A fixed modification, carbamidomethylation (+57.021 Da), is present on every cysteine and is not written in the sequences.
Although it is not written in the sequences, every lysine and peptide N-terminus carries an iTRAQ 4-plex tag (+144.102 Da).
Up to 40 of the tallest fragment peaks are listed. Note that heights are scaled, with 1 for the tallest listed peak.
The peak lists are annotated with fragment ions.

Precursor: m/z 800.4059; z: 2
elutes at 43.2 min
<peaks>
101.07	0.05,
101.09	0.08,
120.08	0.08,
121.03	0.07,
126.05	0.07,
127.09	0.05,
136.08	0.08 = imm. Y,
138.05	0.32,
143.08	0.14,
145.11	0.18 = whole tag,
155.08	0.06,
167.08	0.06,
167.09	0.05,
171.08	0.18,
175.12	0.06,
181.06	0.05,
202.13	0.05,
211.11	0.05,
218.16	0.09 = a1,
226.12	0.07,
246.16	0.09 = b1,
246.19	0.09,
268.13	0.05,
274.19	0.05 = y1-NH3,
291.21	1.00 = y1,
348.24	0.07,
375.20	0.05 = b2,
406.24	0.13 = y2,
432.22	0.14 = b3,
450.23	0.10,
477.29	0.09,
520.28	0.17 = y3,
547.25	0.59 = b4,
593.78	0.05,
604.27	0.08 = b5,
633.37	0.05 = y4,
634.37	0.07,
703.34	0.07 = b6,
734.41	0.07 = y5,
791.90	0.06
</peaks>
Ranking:
* TEGDGVYTLNDK - 99%
Mods: only the fixed ones
Calculated mass: 1598.8032 Da
Precursor mass error: -3.7 ppm
Backbone bonds with an ion: 11 of 11
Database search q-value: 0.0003
Measured neutral mass: 1598.797 Da
Stretches of unproven order: none

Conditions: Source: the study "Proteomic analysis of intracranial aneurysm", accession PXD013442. Organism(s): Homo sapiens. Sample details: material: brain vessel tissue; groups in itraq mix: control and three intracranial aneurysm subgroups (pooled). Protease used: trypsin. Instrument and fragmentation method: LTQ Orbitrap, HCD.